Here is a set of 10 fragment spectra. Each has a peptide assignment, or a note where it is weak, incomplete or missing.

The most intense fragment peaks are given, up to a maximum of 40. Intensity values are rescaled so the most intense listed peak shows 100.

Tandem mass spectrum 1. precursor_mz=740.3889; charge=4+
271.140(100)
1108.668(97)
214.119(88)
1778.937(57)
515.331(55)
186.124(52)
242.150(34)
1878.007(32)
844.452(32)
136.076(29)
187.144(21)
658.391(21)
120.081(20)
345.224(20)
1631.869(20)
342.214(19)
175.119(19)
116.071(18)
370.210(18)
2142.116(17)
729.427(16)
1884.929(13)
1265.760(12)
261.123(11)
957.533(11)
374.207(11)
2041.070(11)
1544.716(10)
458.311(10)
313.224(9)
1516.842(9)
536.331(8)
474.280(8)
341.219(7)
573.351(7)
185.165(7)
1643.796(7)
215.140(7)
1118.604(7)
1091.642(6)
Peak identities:
y1+	175.119
y3+	345.224
y4+	458.311
y5+	515.331
y6+	658.391
y7+	729.427
y8+	844.452
y9+	957.533
b3+	242.150
b4+	341.219
b18-H2O+	1884.929
a4+	313.224
immonium F	120.081
Proposed sequence: AGLVTFNLDDVHPHDVATVLDAE[Methyl]GIAVR
ID confidence: 40%

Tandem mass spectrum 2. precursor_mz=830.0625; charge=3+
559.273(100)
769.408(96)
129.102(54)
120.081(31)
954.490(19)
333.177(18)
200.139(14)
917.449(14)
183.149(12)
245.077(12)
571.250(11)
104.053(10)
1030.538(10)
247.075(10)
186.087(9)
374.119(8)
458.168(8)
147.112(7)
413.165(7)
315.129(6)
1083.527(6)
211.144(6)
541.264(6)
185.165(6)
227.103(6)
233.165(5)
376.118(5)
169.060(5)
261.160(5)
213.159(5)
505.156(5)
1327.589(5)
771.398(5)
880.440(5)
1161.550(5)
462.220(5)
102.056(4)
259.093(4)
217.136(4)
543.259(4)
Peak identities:
y1+	147.112
y3+	333.177
y4+	462.220
y5+	559.273
y7+	769.408
y9+	954.490
y10+	1083.527
y12+	1327.589
b2+	200.139
b5+	543.259
b8+	917.449
b9+	1030.538
y1-H2O+	129.102
y5-H2O+	541.264
y8-NH3+	880.440
int PL-CO	183.149
int GQ	186.087
int PL	211.144
int PE	227.103
int IF-CO	233.165
int DE	245.077
int DM	247.075
int EE	259.093
int IF	261.160
int EGQ	315.129
int DEE	374.119
int MDE	376.118
int PEGE	413.165
int PDMN	458.168
int MDEE	505.156
int PDMNI	571.250
immonium E	102.056
immonium M	104.053
immonium F	120.081
Proposed sequence: AKPDMNIFIMDEEGQPLPEGEK
ID confidence: 99%
Bonds covered: 12 of 21
Species: Bacillus subtilis
Specificity: one end was not made by the enzyme

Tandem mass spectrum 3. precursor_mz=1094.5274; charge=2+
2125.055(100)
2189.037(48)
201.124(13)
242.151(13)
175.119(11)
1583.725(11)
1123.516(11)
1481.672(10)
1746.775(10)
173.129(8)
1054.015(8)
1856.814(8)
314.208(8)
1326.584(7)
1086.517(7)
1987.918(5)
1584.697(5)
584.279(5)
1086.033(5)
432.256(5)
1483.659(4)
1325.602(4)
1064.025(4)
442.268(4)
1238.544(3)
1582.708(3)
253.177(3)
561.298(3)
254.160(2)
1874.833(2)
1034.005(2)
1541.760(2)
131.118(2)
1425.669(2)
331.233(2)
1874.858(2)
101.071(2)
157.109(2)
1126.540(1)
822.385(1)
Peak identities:
y1+	175.119
y4+	432.256
y5+	561.298
y9+	1123.516
y10+	1238.544
y11+	1325.602
y13+	1481.672
y14+	1582.708
b2+	201.124
b3+	314.208
b4+	442.268
y1-H2O+	157.109
y16-NH3+	1856.814
a2+	173.129
immonium Q	101.071
Proposed sequence: SIIQYTGVSDC[+71.0371]KMEEGSLR selected as M+1
ID confidence: 90%
Species: Bacillus subtilis

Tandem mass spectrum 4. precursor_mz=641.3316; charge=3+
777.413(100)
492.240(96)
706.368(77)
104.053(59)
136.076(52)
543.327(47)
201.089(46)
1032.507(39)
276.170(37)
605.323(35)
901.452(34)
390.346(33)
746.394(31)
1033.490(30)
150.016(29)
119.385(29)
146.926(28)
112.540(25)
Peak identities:
y4+	492.240
y5+	605.323
y6+	706.368
y7+	777.413
b8+	901.452
b9+	1032.507
immonium M	104.053
Proposed sequence: GRMEILNSMLATLSE[Methyl]SR
ID confidence: 35%
Could also be: GRMEILNSMLATLSESR[Methyl] [5%]
Same sequence; the site is what is uncertain.

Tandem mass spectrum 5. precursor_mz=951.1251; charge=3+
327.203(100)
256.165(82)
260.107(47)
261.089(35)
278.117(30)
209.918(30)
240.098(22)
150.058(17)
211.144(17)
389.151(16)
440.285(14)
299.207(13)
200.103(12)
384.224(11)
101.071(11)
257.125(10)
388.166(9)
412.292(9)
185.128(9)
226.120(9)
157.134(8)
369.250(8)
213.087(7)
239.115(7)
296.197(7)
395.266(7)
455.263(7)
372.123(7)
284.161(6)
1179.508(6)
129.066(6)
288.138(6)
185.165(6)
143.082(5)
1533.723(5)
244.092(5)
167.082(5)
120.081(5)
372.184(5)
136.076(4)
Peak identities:
y1+	150.058
y2+	278.117
b2+	143.082
b3+	256.165
b4+	327.203
b5+	440.285
y2-H2O+	260.107
y2-NH3+	261.089
y3-H2O+	388.166
y3-NH3+	389.151
a4+	299.207
a5+	412.292
int GA	129.066
int AL-CO	157.134
int AL	185.128
int AQ	200.103
int PD	213.087
int GAD	244.092
int QQ	257.125
int PSV	284.161
int GVM	288.138
int ALAI	369.250
immonium Q	101.071
Proposed sequence: AALAIGADGVMAEVHPDPSVALSDSAQQM
ID confidence: 60%

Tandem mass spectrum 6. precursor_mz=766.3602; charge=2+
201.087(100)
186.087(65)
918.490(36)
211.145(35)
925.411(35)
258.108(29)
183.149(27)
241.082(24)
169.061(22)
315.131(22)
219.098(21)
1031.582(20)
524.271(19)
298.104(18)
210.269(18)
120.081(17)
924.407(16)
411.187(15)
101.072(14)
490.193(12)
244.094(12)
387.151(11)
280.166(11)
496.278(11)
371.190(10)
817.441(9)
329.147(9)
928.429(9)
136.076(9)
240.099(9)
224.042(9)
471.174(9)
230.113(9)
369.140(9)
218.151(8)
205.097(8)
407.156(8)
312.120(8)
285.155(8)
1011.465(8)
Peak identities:
y2+	219.098
b2+	258.108
b3+	371.190
b8+	928.429
y2-H2O+	201.087
y3-H2O+	329.147
y4-NH3+	387.151
b2-H2O+	240.099
b2-NH3+	241.082
b4-NH3+	411.187
b5-NH3+	524.271
b9-H2O+	1011.465
a1+	101.072
a2+	230.113
int VGQ	285.155
int GQE	315.131
Proposed sequence: QELGIE[Methyl]DETVGQEA
ID confidence: 15%
Could also be: QELGIEDE[Methyl]TVGQEA [15%]; QELGIED[Methyl]ETVGQEA [10%]
Same sequence; the site is what is uncertain.

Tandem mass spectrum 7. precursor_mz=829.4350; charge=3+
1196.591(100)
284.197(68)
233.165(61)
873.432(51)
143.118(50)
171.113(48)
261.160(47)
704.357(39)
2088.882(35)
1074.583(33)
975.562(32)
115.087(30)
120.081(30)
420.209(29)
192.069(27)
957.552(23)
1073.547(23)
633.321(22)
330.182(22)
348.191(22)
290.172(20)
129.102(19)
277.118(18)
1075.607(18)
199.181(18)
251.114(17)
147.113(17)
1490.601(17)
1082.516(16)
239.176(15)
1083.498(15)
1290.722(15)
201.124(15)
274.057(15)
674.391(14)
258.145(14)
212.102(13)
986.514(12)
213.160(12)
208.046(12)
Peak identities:
y1+	147.113
y4+	420.209
y6+	633.321
y7+	704.357
y11+	1196.591
b2+	171.113
b3+	284.197
b10+	975.562
y1-H2O+	129.102
y2-H2O+	258.145
y10-NH3+	1082.516
b10-H2O+	957.552
a2+	143.118
int VT	201.124
int VL	213.160
int PH[Oxidation]	251.114
Proposed sequence: AVLPHGVTTVVTDPH[Oxidation]EIANVSGEK
ID confidence: 30%
Could also be: AVLPHGVTTVVTDP[Oxidation]HEIANVSGEK [10%]
Same sequence; the site is what is uncertain.

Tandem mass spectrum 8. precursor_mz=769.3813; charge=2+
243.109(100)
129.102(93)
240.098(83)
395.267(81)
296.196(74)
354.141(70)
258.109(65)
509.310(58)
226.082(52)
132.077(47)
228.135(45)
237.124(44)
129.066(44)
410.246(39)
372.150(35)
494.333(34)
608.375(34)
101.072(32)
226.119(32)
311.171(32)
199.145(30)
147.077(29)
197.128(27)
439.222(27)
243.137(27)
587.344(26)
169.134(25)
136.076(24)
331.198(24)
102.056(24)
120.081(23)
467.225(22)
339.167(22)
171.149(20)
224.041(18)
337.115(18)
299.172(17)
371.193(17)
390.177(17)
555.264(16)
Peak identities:
y5+	587.344
b2+	243.109
b3+	390.177
y1-H2O+	129.102
b2-NH3+	226.082
immonium Q	101.072
immonium F	120.081
Proposed sequence: NQFTVDVM[Oxidation]PE[Methyl]TVK
ID confidence: 25%

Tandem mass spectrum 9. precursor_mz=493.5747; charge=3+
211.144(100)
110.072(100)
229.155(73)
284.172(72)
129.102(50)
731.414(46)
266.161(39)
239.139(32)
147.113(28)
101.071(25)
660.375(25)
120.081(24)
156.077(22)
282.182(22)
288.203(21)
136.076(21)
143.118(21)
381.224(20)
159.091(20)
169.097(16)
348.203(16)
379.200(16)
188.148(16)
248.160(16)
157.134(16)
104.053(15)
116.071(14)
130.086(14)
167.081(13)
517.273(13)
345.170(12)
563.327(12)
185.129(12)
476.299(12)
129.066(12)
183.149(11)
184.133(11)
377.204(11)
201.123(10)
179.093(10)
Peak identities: none
Proposed sequence: not identified

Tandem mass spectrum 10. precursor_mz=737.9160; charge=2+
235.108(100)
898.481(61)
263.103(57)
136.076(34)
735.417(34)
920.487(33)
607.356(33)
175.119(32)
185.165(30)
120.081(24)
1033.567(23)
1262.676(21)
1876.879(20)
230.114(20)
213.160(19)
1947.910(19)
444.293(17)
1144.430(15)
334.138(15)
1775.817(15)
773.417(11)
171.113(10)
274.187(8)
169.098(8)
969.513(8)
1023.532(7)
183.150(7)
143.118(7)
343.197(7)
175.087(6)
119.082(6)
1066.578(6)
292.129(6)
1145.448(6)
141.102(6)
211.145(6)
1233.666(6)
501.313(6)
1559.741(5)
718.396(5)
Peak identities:
y1+	175.119
y2+	274.187
y4+	501.313
y6+	773.417
y7+	920.487
y8+	1033.567
y10+	1262.676
b2+	213.160
a2+	185.165
int ITQ	343.197
immonium F	120.081
Proposed sequence: VITQLFEE[Methyl]NLVR
ID confidence: 45%
Could also be: VITQLFE[Methyl]ENLVR [45%]
Same sequence; the site is what is uncertain.
Species: Bacillus subtilis

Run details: The sample is from Bacillus subtilis subsp. subtilis str. 168. Digestion of the proteins employed trypsin. Tandem mass spectra were obtained on Q Exactive.